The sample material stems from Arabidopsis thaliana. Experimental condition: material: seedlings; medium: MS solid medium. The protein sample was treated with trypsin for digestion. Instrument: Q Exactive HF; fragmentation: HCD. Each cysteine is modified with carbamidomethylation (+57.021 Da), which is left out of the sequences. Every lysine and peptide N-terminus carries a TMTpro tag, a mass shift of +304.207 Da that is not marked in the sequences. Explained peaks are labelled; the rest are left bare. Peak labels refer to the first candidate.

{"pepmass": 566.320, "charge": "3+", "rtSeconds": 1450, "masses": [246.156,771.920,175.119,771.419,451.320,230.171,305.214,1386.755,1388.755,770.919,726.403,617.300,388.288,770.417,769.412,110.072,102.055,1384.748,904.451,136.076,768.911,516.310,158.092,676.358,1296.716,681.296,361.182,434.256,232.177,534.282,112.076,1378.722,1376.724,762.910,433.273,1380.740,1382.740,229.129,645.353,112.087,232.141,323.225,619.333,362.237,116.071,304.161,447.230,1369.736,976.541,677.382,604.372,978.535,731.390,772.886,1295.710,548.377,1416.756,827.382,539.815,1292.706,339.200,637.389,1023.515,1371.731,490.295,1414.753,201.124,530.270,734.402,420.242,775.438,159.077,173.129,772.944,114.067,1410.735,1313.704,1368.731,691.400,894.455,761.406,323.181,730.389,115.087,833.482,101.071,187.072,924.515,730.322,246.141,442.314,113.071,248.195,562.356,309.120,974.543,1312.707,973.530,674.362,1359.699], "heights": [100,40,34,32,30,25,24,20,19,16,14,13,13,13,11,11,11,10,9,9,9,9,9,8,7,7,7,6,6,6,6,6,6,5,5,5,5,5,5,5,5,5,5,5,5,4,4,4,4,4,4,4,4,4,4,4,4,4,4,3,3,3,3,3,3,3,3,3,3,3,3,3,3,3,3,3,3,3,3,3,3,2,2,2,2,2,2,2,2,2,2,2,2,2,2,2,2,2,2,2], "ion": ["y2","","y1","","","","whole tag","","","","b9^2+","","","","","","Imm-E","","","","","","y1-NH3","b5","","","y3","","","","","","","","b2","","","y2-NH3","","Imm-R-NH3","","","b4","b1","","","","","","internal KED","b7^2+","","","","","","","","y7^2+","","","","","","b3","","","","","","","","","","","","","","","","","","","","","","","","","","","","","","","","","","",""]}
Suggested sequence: GAGEGVKEDAR (confidence 99%)
Formula: C59[13C]14H123N17[15N]4O24
Matched intensity: 32%
Precursor neutral mass: 1695.938 Da